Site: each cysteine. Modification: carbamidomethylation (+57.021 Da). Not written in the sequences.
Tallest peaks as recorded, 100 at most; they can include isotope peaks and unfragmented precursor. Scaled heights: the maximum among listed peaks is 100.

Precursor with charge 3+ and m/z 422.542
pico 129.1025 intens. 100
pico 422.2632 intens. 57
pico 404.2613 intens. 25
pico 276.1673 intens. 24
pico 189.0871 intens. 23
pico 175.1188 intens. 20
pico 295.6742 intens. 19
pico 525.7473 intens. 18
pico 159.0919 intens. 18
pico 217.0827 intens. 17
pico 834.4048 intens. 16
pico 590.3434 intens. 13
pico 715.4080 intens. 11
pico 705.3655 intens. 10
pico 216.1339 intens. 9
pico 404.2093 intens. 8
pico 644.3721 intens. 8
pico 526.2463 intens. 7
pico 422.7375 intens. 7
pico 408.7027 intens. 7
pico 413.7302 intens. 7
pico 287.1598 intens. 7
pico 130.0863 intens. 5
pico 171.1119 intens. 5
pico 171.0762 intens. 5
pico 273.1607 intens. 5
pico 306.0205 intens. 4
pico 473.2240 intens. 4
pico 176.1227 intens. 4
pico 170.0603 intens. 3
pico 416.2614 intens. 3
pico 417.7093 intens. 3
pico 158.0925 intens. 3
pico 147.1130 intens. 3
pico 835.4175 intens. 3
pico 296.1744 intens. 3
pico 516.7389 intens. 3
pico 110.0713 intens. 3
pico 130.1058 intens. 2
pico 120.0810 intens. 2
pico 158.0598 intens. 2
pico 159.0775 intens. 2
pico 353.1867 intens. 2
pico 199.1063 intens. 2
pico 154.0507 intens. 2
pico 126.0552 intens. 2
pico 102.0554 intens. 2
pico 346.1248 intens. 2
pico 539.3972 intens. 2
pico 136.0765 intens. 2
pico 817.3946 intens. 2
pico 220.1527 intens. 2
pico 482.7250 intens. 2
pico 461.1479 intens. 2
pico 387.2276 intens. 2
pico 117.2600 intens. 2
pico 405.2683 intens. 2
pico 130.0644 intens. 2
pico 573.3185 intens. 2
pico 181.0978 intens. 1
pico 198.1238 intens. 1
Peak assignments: 102.06 -> Imm-E, 158.09 -> y1-NH3, 159.09 -> Imm-W, 175.12 -> y1, 176.12 -> y1 isotope, 189.09 -> int. SE-CO, 198.12 -> b2-H2O, 199.11 -> b2-NH3, 216.13 -> b2, 217.08 -> int. SE, 276.17 -> y2, 287.16 -> y4-NH3 2+, 295.67 -> y4 2+, 296.17 -> y4 2+ isotope, 346.12 -> int. SEE, 353.19 -> y5 2+, 404.26 -> y3, 405.27 -> y3 isotope, 408.70 -> y6-H2O 2+, 417.71 -> y6 2+, 461.15 -> int. SEED, 473.22 -> y7-H2O 2+, 516.74 -> y8-H2O 2+, 525.75 -> y8 2+, 526.25 -> y8 2+ isotope, 573.32 -> y4-NH3, 590.34 -> y4, 705.37 -> y5, 834.40 -> y6
Sequence: SKSEEDWKTR
Conf.: almost certain
Close rivals: none close
Modified residues: none | Elemental formula: C53H84N16O20 | Theoretical neutral mass: 1264.6048 Da | Explained intensity: 50% | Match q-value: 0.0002 | Protein match: Oxysterol-binding protein-related protein 1 (OSBPL1A, Q9BXW6) | Position in protein: 908-917 | Species: Homo sapiens | Measured neutral mass: 1264.604 Da

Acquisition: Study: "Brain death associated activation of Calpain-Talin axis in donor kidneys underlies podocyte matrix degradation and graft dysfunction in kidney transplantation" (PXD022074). The sample was taken from Homo sapiens. Conditions of this sample: run type: fraction series; material: kidney cortex biopsy, pooled; fraction: gel slice 14. Digestion enzyme: trypsin. For these measurements the instrument was Q Exactive HF.